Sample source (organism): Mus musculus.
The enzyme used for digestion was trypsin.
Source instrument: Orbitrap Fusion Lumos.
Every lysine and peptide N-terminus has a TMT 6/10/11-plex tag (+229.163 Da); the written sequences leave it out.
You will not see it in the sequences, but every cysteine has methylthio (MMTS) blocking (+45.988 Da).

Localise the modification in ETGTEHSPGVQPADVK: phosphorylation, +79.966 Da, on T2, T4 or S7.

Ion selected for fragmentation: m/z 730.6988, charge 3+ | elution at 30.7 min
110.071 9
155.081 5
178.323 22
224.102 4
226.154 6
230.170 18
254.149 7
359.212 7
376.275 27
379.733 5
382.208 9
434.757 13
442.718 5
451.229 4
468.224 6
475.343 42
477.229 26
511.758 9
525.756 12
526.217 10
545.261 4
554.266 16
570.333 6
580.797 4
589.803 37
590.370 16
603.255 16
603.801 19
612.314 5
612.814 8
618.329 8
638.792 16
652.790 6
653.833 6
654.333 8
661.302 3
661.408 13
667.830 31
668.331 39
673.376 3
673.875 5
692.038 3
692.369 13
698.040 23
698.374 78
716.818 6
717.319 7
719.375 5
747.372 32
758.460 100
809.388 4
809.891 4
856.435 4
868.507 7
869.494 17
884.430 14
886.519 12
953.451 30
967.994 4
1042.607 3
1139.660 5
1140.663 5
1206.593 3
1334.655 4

The modification must be on S7, not on T4, to fit b4 at 618.329, b5 at 747.372 and b6 at 884.430. Modification at S7 explains b4 at 618.329, b5 at 747.372 and b6 at 884.430; modification at T2 does not. S7 bears the modification, and the peptide is ETGTEHS[Phospho]PGVQPADVK.

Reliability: firm, 99%
Annotated peaks: 110.071 (imm(H)); 155.081 (PG internal); 230.170 (cleaved tag); 254.149 (PGV internal); 359.212 (b1); 376.275 (y1); 379.733 (y5^2); 382.208 (PGVQ internal); 434.757 (y6-H2O^2); 442.718 (b6^2); 475.343 (y2); 477.229 (b7-H3PO4^2); 525.756 (b8-H3PO4^2); 526.217 (b7^2); 554.266 (b9-H3PO4^2); 570.333 (y9^2); 590.370 (y3); 603.255 (b9^2); 603.801 (b10-H3PO4^2); 618.329 (b4); 652.790 (b10^2); 653.833 (y10^2); 654.333 (y10^2+i); 661.408 (y4); 667.830 (b11-H3PO4^2); 668.331 (b11-H3PO4^2+i); 673.376 (y11-H3PO4^2); 673.875 (y11-H3PO4^2+i); 698.040 (p-H3PO4^3); 716.818 (b11^2); 717.319 (b11^2+i); 719.375 (a5); 747.372 (b5); 758.460 (y5); 809.388 (b14-H3PO4^2); 809.891 (b14-H3PO4^2+i); 856.435 (a6); 868.507 (y6-H2O); 869.494 (y6-NH3); 884.430 (b6); 886.519 (y6); 953.451 (b7-H3PO4); 1042.607 (y8); 1139.660 (y9); 1140.663 (y9+i); 1206.593 (b10-H3PO4); 1334.655 (b11-H3PO4)